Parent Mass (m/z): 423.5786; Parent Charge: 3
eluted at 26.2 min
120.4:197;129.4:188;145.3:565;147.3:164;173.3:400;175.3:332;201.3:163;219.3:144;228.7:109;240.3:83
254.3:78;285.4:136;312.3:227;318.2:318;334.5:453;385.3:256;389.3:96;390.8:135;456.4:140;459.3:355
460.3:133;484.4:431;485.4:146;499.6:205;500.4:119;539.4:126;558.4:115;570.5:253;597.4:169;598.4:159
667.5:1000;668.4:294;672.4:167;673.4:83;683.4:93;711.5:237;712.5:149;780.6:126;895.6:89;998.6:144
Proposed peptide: IRDVINVFHR (secure, 99%)
Modified residues: none; Theoretical neutral mass: 1267.7149 Da; Error: -0.8 ppm; Explained intensity: 32%; Bonds covered: 7 of 9; Protein: Cyclin-L2 (Ccnl2, Q9JJA7); Protein positions: 139-148; Protein's organism: Mus musculus
Peak assignments: 175.3: y1, 312.3: y2, 385.3: b3, 456.4: a4, 459.3: y3, 460.3: y3 isotope, 484.4: b4, 485.4: b4 isotope, 558.4: y4, 597.4: b5, 672.4: y5, 673.4: y5 isotope, 711.5: b6

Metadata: The sample material stems from Mus musculus. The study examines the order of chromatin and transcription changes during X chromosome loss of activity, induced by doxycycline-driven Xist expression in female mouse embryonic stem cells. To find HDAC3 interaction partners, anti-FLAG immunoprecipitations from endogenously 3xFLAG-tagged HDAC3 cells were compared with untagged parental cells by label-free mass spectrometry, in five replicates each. Sample details: strain: TX1072 female embryonic stem cell line or derived clone; material: embryonic stem cell nuclear extract; extract: anti-FLAG immunoprecipitation, on-bead digest. The peptides come from proteins digested with trypsin. Setup: Orbitrap Fusion, HCD. Low-resolution MS/MS; allow 0.5 m/z on fragment masses.